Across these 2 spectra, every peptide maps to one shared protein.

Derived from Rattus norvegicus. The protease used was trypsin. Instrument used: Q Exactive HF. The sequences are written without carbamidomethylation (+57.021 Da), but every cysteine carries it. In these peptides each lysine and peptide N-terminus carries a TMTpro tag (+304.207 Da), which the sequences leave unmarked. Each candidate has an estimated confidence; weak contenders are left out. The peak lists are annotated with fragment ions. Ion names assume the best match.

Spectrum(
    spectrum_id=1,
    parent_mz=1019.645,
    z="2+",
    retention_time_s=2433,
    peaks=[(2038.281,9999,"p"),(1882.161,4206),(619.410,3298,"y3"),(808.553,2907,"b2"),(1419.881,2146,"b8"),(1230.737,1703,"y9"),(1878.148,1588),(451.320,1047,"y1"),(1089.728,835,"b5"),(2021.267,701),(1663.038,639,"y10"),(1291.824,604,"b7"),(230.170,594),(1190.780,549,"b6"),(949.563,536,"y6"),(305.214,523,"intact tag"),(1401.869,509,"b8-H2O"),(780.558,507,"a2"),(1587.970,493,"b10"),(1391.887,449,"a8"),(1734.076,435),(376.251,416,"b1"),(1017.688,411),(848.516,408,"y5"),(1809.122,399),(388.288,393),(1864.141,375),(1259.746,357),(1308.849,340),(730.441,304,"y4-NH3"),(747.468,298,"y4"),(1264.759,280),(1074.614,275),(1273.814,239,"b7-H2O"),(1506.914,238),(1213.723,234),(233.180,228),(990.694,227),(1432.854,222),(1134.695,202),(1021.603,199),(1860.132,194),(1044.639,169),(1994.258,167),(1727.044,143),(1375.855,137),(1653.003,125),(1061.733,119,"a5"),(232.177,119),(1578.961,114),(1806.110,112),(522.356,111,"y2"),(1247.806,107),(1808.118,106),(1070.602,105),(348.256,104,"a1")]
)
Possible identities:
* AKPLATTQPAK	0.99

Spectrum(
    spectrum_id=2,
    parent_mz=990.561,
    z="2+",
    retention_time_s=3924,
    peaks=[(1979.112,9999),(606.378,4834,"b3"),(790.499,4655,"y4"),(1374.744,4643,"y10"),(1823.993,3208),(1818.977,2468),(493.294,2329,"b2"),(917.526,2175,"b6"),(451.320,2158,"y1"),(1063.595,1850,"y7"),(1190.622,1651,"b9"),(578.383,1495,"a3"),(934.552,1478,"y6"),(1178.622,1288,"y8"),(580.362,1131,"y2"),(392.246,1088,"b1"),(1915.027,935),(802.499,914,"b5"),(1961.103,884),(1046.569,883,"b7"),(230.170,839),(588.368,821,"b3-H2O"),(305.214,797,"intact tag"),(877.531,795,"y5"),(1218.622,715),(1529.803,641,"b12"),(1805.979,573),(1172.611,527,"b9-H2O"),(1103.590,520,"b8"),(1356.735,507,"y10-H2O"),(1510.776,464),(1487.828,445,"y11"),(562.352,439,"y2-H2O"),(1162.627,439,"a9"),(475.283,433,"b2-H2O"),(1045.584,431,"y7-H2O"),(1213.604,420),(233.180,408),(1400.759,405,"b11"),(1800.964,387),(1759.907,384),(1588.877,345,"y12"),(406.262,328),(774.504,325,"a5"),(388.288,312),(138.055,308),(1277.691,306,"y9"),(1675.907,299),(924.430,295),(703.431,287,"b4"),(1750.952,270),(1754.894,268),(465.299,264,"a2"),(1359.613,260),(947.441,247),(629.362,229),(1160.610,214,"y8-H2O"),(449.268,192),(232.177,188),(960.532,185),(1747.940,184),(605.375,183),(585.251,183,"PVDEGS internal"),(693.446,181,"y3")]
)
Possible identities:
* STLPVDEGSPLEK	0.99

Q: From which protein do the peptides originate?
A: Microtubule-associated protein 4 (Map4, Q5M7W5).

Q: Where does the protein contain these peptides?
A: STLPVDEGSPLEK (610-622), AKPLATTQPAK (673-683).

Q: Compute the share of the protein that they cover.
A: A total of 24 of 1057 residues (2%).